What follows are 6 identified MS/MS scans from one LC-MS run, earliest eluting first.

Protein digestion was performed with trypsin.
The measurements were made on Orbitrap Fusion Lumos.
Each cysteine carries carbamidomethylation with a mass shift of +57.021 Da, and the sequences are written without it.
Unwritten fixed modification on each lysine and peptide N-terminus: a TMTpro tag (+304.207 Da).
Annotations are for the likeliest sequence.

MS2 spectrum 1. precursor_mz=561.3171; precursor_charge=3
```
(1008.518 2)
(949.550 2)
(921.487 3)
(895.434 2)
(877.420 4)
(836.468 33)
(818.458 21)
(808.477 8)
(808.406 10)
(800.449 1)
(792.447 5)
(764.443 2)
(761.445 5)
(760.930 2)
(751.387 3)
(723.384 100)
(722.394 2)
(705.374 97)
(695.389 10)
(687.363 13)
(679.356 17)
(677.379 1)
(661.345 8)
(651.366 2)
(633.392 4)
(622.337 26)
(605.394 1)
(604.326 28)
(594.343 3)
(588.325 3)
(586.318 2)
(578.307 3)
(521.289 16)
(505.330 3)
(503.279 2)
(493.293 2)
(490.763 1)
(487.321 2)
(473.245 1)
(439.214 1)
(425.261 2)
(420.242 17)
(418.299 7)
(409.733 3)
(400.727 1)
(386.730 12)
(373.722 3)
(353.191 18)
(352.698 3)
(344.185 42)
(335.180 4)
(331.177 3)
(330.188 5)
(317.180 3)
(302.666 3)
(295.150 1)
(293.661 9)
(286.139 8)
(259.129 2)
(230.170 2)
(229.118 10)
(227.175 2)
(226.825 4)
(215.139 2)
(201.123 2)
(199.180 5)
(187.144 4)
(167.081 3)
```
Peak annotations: 295.15 -> y(2)-NH3; 418.30 -> b(1); 425.26 -> y(3); 487.32 -> b(2)-H2O; 505.33 -> b(2); 588.33 -> y(4); 605.39 -> a(3); 633.39 -> b(3); 751.39 -> y(5); 761.45 -> b(4); 808.41 -> y(6); 921.49 -> y(7)
Candidate peptides: {"ISQQIGYYLHR": "90%"}

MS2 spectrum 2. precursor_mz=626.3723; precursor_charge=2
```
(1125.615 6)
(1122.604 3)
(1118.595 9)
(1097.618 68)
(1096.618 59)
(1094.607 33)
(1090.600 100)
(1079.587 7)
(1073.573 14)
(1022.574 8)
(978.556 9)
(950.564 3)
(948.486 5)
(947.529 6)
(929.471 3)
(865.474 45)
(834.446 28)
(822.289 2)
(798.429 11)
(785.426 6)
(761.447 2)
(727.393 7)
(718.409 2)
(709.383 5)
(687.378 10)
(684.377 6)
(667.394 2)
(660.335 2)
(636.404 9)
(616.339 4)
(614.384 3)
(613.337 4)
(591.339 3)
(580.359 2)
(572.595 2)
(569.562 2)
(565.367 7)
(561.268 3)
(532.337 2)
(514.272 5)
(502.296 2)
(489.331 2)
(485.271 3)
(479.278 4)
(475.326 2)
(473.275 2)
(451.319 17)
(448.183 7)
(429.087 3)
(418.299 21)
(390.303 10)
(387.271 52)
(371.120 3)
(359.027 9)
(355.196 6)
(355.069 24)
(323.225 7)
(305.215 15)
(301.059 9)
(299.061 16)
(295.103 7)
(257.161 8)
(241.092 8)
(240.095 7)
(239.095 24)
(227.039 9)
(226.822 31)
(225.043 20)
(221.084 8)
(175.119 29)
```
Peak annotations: 175.12 -> y(1); 257.16 -> y(2)-NH3; 305.22 -> cleaved tag; 387.27 -> y(3); 390.30 -> a(1); 418.30 -> b(1); 485.27 -> y(4)-NH3; 502.30 -> y(4); 565.37 -> b(2); 616.34 -> y(6); 636.40 -> b(3); 687.38 -> y(7); 834.45 -> y(8); 865.47 -> b(6); 950.56 -> a(7); 978.56 -> b(7)
Candidate peptides: {"IFAGGDIVR": "99%"}
Apparently also in the isolation window: SSFTAMYTAVTTHR [z=3] - 479.28 -> b(2); 514.27 -> y(4); 613.34 -> y(5); 684.38 -> y(6); 727.39 -> b(4); 785.43 -> y(7); 798.43 -> b(5); 929.47 -> b(6); 948.49 -> y(8)

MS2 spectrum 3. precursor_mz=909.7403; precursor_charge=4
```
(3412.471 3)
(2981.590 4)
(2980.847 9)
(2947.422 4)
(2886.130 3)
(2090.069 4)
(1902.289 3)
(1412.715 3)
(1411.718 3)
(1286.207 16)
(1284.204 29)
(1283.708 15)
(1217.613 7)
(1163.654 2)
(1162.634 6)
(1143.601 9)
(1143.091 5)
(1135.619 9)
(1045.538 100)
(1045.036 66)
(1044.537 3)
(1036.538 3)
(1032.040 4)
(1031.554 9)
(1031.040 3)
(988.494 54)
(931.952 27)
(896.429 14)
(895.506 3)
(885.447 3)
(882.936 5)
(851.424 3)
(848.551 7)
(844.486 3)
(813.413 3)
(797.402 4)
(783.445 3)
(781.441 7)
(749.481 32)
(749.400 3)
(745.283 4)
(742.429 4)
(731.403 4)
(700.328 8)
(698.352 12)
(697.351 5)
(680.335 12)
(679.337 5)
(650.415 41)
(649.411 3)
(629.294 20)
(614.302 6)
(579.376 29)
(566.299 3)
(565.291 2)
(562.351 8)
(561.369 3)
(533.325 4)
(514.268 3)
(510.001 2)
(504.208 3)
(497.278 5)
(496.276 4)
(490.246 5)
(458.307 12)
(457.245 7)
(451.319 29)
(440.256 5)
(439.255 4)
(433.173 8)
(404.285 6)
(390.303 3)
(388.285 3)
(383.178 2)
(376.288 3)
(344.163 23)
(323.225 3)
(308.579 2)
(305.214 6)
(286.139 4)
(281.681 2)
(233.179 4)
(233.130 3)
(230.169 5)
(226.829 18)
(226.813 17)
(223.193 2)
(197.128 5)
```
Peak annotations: 281.68 -> y(2)-NH3++; 286.14 -> int(LGD); 305.21 -> cleaved tag; 344.16 -> int(PVM[Oxidation]); 433.17 -> int(M[Oxidation]LGD); 451.32 -> y(1); 457.25 -> int(IPVM[Oxidation]); 514.27 -> int(PVM[Oxidation]LG); 561.37 -> y(2)-H2O; 562.35 -> y(2)-NH3; 579.38 -> y(2); 629.29 -> int(PVM[Oxidation]LGD); 650.42 -> y(3); 749.48 -> y(4); 848.55 -> y(5); 851.42 -> b(5); 896.43 -> b(15)++; 931.95 -> b(16)++; 988.49 -> b(17)++; 1045.04 -> b(18)++; 1045.54 -> b(18)++ iso1; 1143.09 -> b(20)++; 1143.60 -> b(20)++ iso1; 1411.72 -> b(11); 1412.72 -> b(11) iso1
Candidate peptides: {"EQMSAAGFTLAGADHAIIPVM[Oxidation]LGDAVVAQK": "90%"}
Apparently also in the isolation window: VEFTPGKDTLWLTGDLVAR [z=3] - 458.31 -> y(4); 533.33 -> b(2); 731.40 -> y(7); 781.44 -> b(4); 844.49 -> y(8)

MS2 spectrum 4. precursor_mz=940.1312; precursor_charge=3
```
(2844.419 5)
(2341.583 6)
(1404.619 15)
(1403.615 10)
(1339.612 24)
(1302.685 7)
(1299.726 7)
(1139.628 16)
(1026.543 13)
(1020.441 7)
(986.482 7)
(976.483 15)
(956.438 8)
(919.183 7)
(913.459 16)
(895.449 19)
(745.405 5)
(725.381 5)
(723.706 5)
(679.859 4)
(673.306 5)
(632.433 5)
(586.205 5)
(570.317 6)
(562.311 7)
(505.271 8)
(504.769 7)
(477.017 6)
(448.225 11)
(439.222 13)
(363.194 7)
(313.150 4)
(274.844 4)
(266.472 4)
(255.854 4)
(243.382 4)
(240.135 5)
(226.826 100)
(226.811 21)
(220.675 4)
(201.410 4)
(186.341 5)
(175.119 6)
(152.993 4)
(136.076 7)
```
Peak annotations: 136.08 -> imm. Y; 175.12 -> y(1); 313.15 -> int(PSQ); 562.31 -> b(2); 673.31 -> y(5)-CH4SO; 725.38 -> b(3); 895.45 -> b(5)-H2O; 913.46 -> b(5); 956.44 -> y(7)-CH4SO; 1020.44 -> y(7); 1026.54 -> b(6); 1139.63 -> b(7); 1302.69 -> b(8); 1339.61 -> y(11)-CH4SO; 1403.62 -> y(11); 1404.62 -> y(11) iso1
Candidate peptides: {"QEYTSLLYIPSQAPWDM[Oxidation]WNR": "90%"}

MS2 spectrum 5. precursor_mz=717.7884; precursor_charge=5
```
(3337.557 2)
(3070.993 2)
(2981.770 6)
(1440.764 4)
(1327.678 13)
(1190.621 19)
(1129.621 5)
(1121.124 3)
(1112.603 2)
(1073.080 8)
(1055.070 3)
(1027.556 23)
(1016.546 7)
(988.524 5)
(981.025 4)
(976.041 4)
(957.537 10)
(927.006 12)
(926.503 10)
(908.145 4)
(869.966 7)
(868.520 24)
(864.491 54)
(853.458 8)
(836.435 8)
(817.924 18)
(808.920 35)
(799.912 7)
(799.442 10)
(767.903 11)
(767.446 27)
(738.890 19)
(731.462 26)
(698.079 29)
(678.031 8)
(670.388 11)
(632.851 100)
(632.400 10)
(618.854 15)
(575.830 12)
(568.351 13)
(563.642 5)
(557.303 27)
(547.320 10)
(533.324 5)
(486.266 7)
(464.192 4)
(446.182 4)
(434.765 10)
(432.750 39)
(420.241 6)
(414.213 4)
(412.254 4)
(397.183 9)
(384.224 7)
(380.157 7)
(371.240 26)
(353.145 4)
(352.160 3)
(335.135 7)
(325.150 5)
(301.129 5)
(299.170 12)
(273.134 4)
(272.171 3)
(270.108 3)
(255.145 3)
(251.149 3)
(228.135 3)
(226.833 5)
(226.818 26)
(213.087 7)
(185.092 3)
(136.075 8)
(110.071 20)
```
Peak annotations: 110.07 -> imm. H; 136.08 -> imm. Y; 185.09 -> int(PD-CO); 213.09 -> int(PD); 228.14 -> int(LN); 251.15 -> int(LH); 255.15 -> y(2)-NH3; 270.11 -> int(PDG); 272.17 -> y(2); 273.13 -> int(HY-CO); 299.17 -> int(LNA); 301.13 -> int(HY); 371.24 -> y(3); 384.22 -> y(7)++; 397.18 -> int(PGAGN); 412.25 -> int(LNAL); 414.21 -> int(LHY); 420.24 -> b(1); 432.75 -> y(8)++; 434.77 -> b(5)++; 464.19 -> int(HYY); 486.27 -> y(4); 533.32 -> b(2); 547.32 -> b(8)++; 557.30 -> y(5); 575.83 -> b(9)++; 632.85 -> b(10)++; 670.39 -> y(6); 731.46 -> b(4); 738.89 -> b(12)++; 767.45 -> y(7); 808.92 -> b(14)-H2O++; 817.92 -> b(14)++; 853.46 -> b(22)+++; 864.49 -> y(8); 868.52 -> b(5); 869.97 -> y(15)++; 926.50 -> y(16)++; 927.01 -> y(16)++ iso1; 976.04 -> y(17)++; 981.03 -> b(17)++; 1016.55 -> b(18)++; 1027.56 -> y(9); 1055.07 -> y(19)++; 1073.08 -> b(19)++; 1129.62 -> b(20)++; 1190.62 -> y(10); 1327.68 -> y(11); 1440.76 -> y(12)
Candidate peptides: {"DLVVHPGAGNPDGTVLNALLHYYPPIADVPR": "99%"}

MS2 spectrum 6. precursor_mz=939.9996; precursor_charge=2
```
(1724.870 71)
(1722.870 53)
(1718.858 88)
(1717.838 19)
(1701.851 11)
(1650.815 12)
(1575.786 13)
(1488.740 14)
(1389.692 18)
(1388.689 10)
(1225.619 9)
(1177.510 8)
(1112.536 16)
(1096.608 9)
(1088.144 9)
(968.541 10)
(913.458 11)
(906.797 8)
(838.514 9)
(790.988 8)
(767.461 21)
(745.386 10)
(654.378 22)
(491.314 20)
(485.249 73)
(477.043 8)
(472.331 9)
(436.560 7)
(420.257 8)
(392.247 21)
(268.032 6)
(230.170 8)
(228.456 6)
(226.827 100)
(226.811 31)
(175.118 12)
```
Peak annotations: 175.12 -> y(1); 392.25 -> b(1); 485.25 -> y(3); 491.31 -> b(2); 654.38 -> b(3); 767.46 -> b(4); 1112.54 -> y(9); 1225.62 -> y(10); 1388.69 -> y(11)
Candidate peptides: {"SVYIAEQLADYFR": "99%"}